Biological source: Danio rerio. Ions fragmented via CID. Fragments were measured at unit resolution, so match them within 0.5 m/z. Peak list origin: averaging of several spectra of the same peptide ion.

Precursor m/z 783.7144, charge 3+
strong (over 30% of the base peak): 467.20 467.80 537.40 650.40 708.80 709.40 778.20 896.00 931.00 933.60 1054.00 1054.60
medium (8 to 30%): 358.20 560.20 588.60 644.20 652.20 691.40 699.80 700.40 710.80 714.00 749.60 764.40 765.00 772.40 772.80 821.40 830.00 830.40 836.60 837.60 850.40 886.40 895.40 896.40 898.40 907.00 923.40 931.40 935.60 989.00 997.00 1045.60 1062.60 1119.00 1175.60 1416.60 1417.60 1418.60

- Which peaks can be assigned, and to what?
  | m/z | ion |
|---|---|
| 933.60 | y8+ |
| 467.20 | y8++ |
| 1054.00 | y18++ |
| 708.80 | b12++ |
| 931.00 | y16++ |
| 650.40 | y5+ |
| 537.40 | y4+ |
| 1416.60 | b12+ |
| 895.40 | y15++ or a8+ |
| 764.40 | y13++ |
| 830.00 | y14++ |
| 714.00 | y12++ |
| 644.20 | b11++ |
| 699.80 | b12-H2O++ |
| 907.00 | b16++ |
| 1417.60 | b12+ isotope |
| 850.40 | b15++ |
| 1062.60 | y9+ |
| 749.60 | y6+ |
| 691.40 | b6+ |
| 358.20 | b3+ |
| 836.60 | y7+ |
| 1119.00 | y19++ |
| 923.40 | b8+ |
| 560.20 | b5+ |

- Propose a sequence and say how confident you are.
  IEDMAMMTHLNEPSVLYNLK (0.99)

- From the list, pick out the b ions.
  b3, b5, b6, b8, b11, b12, b15 and b16.

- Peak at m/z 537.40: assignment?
  That peak, m/z 537.40, is y4+: the last 4 residues (YNLK), charge 1+.

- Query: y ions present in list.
  y4, y5, y6, y7, y8, y9, y12, y13, y14, y16, y18 and y19.